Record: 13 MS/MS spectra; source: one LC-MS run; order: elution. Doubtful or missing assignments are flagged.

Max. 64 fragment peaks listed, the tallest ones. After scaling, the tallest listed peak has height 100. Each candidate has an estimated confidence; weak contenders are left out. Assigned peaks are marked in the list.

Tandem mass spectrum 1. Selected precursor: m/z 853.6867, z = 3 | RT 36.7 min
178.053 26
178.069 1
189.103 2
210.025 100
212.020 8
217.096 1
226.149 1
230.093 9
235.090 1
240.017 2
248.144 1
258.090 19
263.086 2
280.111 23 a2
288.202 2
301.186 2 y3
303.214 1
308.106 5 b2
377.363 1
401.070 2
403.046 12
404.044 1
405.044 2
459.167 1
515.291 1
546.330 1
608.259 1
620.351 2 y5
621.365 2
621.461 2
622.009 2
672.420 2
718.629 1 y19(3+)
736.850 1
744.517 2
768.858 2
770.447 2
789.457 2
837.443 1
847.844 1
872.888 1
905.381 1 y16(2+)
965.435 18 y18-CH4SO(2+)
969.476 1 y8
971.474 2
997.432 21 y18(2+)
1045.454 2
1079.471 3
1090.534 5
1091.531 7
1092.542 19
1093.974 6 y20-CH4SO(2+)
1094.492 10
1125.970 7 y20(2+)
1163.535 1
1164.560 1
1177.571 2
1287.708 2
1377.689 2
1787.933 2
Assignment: C(+57.02)FPC(+57.02)PSGGC(+57.02)PQM(+15.99)GHYADRYPGK selected as M+1
Match probability: 0.90
Calculated mass: 2557.0395 Da
Matched intensity: 24%
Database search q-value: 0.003
Observed mass: 2558.038 Da (M+1 peak)

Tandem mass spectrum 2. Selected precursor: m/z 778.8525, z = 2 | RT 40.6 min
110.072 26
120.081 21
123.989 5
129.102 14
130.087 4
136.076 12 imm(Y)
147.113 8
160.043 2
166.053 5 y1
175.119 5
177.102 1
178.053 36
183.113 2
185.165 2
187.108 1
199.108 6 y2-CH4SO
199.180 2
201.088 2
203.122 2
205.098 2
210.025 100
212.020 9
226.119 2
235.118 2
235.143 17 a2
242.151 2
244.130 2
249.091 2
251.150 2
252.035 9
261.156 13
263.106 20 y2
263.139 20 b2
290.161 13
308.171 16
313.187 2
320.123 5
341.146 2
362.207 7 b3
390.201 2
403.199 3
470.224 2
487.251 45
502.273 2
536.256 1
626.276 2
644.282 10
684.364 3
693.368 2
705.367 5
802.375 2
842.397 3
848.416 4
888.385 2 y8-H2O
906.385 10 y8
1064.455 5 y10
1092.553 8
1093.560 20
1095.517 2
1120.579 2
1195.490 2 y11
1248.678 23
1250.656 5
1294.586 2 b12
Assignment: YVVMSAPSKDDTPM(+15.99)
Match probability: 0.45
Close rivals: something else 0.55
Observed mass: 1555.690 Da

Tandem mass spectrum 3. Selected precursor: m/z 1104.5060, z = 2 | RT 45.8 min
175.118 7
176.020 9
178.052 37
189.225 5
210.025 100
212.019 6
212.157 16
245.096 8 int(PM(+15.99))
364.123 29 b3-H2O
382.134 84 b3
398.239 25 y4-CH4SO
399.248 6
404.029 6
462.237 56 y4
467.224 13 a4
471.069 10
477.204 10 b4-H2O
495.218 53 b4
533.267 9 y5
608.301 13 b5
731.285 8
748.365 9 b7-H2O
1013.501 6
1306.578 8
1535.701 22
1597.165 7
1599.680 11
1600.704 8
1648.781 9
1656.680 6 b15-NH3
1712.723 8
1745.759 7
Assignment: EDHIISAASC(+57.02)TTNC(+57.02)LAPM(+15.99)AK selected as M+2
Match probability: 0.75
Close rivals: EDHIISAASC(+57.02)TTN(+0.98)C(+57.02)LAPM(+15.99)AK selected as M+1 0.15
Observed mass: 2206.997 Da (M+2 peak)

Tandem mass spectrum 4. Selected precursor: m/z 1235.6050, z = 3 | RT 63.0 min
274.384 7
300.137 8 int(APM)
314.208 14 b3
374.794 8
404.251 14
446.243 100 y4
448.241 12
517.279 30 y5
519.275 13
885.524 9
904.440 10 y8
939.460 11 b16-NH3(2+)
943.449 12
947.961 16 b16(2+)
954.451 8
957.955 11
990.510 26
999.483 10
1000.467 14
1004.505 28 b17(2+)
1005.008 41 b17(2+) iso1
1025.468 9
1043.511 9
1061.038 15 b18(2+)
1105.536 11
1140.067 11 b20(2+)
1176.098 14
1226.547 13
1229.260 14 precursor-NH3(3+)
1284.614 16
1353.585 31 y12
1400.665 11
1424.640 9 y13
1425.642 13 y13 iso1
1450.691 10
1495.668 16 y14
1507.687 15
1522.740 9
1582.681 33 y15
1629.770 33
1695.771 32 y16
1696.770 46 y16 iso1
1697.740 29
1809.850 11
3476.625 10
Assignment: TIVYNVNHETLTKEDHIISAASC(+57.02)TTNC(+57.02)LAPMAK selected as M+2
Match probability: 0.85
Close rivals: something else 0.15
Calculated mass: 3701.7852 Da
Matched intensity: 58%
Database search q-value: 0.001
Observed mass: 3703.793 Da (M+2 peak)

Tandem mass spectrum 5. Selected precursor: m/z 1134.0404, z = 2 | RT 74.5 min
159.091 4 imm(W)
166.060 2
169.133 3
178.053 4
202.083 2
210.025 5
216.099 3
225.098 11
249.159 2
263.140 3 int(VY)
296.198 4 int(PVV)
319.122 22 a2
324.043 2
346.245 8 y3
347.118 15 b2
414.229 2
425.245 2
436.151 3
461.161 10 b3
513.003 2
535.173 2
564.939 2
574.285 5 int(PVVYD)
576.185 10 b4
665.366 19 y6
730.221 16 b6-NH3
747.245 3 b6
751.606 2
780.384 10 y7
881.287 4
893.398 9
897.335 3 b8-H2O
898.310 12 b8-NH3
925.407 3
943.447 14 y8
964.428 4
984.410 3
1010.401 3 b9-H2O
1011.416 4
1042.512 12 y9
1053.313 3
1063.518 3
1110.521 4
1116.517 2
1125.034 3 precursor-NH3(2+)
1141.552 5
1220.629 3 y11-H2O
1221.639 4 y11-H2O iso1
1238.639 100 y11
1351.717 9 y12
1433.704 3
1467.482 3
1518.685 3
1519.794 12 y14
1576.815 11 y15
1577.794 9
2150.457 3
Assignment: C(+57.02)WNDNGPAIPVVYDFGDAKK selected as M+1
Match probability: 0.99
Calculated mass: 2265.0525 Da
Matched intensity: 74%
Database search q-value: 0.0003
Observed mass: 2266.066 Da (M+1 peak)

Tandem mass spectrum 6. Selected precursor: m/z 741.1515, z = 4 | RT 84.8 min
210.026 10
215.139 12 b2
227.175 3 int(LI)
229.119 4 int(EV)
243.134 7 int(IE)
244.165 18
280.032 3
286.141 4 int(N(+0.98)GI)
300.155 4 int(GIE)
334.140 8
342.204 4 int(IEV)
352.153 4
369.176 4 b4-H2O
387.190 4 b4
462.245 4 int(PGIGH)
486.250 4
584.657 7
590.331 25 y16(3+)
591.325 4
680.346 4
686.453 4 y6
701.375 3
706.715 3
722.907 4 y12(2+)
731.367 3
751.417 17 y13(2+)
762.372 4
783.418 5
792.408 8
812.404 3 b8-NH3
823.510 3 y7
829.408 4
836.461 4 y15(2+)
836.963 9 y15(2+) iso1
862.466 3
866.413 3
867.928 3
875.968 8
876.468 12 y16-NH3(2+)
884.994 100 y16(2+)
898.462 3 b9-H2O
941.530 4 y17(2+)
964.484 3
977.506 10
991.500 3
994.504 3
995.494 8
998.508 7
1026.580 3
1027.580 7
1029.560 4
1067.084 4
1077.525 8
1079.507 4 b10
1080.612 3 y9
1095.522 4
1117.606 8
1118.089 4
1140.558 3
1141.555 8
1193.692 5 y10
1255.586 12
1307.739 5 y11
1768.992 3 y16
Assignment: LTN(+0.98)GIEVTSYIPGIGHNLQEHSVVLIR selected as M+1
Match probability: 0.90
Calculated mass: 2959.5767 Da
Matched intensity: 55%
Observed mass: 2960.577 Da (M+1 peak)

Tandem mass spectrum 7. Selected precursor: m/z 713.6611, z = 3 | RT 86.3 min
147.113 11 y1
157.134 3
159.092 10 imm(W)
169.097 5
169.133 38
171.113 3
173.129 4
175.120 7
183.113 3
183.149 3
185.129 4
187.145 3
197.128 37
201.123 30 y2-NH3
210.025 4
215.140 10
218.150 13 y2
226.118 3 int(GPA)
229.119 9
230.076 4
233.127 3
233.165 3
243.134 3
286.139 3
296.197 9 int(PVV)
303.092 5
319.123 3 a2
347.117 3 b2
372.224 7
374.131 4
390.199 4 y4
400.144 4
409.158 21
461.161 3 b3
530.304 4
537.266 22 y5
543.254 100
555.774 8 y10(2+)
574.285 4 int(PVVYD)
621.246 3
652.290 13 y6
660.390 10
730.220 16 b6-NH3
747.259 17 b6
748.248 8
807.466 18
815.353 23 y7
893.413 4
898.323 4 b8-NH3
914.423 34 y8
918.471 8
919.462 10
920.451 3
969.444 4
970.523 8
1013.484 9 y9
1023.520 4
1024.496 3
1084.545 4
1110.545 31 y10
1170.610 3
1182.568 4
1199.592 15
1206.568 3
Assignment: C(+57.02)WNDNGPAIPVVYDFGDAK selected as M+1
Match probability: 0.99
Calculated mass: 2136.9575 Da
Matched intensity: 40%
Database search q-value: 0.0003
Observed mass: 2137.961 Da (M+1 peak)

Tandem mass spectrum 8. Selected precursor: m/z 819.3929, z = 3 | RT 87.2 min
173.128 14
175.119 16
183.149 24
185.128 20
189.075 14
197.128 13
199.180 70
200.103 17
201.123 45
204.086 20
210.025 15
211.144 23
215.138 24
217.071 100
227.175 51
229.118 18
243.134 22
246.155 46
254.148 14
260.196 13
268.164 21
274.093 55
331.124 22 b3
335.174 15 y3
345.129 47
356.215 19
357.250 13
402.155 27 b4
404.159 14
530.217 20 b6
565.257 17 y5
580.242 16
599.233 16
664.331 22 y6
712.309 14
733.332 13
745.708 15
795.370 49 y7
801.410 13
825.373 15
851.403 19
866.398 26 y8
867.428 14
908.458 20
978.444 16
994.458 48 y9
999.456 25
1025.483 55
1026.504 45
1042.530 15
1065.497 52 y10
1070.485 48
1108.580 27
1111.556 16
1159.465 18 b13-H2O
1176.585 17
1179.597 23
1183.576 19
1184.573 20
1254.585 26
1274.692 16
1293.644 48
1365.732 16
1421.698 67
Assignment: TNDAAGDGTTTATVLAQAMVTEGMK selected as M+2
Match probability: 0.90
Calculated mass: 2453.1414 Da
Matched intensity: 18%
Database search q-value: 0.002
Observed mass: 2455.157 Da (M+2 peak)

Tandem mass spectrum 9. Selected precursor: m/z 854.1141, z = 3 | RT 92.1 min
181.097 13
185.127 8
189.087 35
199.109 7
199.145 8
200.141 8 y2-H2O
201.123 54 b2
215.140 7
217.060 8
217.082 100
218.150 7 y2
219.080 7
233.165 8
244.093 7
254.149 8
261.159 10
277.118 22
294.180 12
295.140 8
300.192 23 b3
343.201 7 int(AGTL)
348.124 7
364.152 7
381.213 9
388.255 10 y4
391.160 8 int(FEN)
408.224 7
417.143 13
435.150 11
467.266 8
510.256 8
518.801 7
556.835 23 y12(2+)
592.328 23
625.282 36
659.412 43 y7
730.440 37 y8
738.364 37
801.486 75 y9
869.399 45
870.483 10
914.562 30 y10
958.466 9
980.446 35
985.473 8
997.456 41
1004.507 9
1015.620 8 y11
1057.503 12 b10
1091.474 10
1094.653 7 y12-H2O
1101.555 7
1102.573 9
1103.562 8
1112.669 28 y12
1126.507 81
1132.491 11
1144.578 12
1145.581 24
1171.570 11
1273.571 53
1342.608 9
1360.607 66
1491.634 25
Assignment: TVVWNGPM(+15.99)GVFENPTLAAGTLAVAK selected as M+1
Match probability: 0.75
Close rivals: TVVWNGPM(+15.99)GVFEN(+0.98)PTLAAGTLAVAK 0.05; something else 0.20
Observed mass: 2559.320 Da (M+1 peak)

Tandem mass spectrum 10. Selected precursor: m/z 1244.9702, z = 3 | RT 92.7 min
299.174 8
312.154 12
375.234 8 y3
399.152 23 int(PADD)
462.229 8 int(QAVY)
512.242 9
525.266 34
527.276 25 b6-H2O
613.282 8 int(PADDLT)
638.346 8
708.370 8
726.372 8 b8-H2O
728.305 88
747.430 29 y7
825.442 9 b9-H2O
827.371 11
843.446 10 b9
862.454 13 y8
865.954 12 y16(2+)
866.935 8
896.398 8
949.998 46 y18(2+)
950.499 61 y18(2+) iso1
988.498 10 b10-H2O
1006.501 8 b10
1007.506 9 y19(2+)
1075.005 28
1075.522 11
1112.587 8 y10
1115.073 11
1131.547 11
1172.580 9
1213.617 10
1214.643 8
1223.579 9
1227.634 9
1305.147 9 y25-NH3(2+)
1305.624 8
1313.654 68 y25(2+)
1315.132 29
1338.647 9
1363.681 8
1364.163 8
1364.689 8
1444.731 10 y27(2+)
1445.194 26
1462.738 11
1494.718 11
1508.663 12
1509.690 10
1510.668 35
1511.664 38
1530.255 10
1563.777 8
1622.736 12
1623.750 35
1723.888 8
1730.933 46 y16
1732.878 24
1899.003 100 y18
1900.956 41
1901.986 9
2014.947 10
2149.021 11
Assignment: GSITSVQAVYVPADDLTDPAPATTFTHLDATTVLSR selected as M+2
Match probability: 0.90
Calculated mass: 3729.8737 Da
Matched intensity: 44%
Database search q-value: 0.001
Observed mass: 3731.889 Da (M+2 peak)

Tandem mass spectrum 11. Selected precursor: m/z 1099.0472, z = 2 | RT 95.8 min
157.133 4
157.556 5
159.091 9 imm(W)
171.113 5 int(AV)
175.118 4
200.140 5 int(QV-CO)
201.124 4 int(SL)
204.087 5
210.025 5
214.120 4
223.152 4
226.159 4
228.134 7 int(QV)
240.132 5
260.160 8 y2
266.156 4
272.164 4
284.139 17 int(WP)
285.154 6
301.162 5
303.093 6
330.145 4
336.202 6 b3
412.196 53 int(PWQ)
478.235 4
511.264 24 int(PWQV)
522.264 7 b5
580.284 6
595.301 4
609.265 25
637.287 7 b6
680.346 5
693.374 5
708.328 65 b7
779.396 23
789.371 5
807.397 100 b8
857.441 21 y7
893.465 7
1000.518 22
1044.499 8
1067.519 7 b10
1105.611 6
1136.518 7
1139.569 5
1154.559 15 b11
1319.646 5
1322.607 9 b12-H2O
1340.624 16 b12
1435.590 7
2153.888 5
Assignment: VVHGEDAVPYSWPWQVSLQ
Match probability: 0.99
Calculated mass: 2196.0640 Da
Matched intensity: 64%
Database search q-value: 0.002
Observed mass: 2196.080 Da
Termini: one end was not made by the enzyme

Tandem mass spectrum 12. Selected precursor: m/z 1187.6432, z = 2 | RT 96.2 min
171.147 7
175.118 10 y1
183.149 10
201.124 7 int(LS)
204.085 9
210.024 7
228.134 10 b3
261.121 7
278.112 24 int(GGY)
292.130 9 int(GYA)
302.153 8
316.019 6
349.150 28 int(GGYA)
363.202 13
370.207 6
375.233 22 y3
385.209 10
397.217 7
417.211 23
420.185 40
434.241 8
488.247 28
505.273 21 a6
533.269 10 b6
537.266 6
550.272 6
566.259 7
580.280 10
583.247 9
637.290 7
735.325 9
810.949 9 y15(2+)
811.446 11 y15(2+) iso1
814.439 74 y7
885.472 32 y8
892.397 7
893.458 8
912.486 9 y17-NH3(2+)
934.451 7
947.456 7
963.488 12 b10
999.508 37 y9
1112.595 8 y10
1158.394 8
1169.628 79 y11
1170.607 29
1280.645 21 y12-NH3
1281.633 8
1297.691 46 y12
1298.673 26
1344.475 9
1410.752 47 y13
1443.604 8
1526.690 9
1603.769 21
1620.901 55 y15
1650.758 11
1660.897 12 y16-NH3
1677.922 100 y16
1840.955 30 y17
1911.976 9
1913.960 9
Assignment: LGGYAAYGPILQGLNAPINDLSR selected as M+1
Match probability: 0.99
Calculated mass: 2372.2488 Da
Matched intensity: 63%
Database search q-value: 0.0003
Observed mass: 2373.272 Da (M+1 peak)

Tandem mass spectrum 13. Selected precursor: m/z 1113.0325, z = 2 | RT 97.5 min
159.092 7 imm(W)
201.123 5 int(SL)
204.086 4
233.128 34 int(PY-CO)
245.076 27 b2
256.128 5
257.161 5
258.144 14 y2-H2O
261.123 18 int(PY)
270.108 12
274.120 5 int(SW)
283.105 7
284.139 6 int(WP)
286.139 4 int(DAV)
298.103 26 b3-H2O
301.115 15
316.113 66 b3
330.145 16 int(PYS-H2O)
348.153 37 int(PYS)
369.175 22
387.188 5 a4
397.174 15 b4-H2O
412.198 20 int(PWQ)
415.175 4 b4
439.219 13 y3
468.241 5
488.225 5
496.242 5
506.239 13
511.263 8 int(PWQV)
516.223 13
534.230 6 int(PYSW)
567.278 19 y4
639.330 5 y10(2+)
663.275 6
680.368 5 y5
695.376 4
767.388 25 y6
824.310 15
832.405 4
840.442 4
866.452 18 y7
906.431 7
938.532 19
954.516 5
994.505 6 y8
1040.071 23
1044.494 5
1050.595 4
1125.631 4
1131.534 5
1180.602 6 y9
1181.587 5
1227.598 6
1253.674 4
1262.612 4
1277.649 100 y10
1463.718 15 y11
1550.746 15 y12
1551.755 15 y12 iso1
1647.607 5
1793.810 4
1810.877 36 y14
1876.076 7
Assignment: EDAVPYSWPWQVSLQYEK
Match probability: 0.99
Calculated mass: 2224.0477 Da
Matched intensity: 70%
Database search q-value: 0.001
Observed mass: 2224.050 Da
Termini: one end was not made by the enzyme

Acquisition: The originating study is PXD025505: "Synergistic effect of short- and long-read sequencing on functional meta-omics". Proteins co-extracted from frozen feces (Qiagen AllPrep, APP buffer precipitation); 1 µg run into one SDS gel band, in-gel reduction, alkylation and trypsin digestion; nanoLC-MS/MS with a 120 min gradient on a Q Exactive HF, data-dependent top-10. Sample conditions: organism: human gut metagenome; material: feces; clinical group: healthy; extract: protein fraction from sequential DNA/RNA/protein extraction, in-gel tryptic digest. Protease used: trypsin. Measured on Q Exactive HF.